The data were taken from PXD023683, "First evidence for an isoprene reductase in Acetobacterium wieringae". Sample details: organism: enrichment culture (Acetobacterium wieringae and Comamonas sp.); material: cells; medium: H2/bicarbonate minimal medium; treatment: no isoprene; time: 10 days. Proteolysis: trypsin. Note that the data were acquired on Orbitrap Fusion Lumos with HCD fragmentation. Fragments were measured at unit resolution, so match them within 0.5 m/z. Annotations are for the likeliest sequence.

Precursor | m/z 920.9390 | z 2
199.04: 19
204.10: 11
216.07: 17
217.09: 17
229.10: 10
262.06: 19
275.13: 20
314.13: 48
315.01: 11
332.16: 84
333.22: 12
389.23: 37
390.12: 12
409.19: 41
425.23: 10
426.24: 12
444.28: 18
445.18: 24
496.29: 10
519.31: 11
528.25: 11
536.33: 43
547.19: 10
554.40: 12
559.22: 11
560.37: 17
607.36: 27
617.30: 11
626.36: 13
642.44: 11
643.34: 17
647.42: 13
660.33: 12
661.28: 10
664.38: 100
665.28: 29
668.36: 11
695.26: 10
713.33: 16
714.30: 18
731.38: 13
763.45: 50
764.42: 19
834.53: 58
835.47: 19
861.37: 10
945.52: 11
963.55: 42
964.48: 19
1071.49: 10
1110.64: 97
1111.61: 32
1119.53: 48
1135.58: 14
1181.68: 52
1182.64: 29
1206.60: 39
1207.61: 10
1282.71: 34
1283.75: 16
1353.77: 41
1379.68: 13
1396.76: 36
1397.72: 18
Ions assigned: b2-H2O = 199.04, y2 = 204.10, b2 = 217.09, y3 = 275.13, b3-H2O = 314.13, b3 = 332.16, y4 = 389.23, y4 isotope = 390.12, b4 = 445.18, y5-NH3 = 519.31, y5 = 536.33, b5 = 559.22, y6 = 607.36, b6-NH3 = 643.34, y7-NH3 = 647.42, b6 = 660.33, y7 = 664.38, y7 isotope = 665.28, b7-H2O = 713.33, b7-NH3 = 714.30, b7 = 731.38, y8 = 763.45, y8 isotope = 764.42, y9 = 834.53, y9 isotope = 835.47, b8-NH3 = 861.37, y10-H2O = 945.52, y10 = 963.55, y10 isotope = 964.48, y11 = 1110.64, y11 isotope = 1111.61, y12 = 1181.68, y12 isotope = 1182.64, y13 = 1282.71, y13 isotope = 1283.75, y14-NH3 = 1379.68, y14 = 1396.76, y14 isotope = 1397.72
Putative peptide: DTDLNTAFEAVGAFNAGK
Confidence in the match: almost certain
PTMs: none
Elemental formula: C80H121N21O29
Calculated monoisotopic mass: 1839.8639 Da
Precursor mass error: -0.2 ppm
Bond coverage: 15 of 17
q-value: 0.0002
Measured neutral mass: 1839.863 Da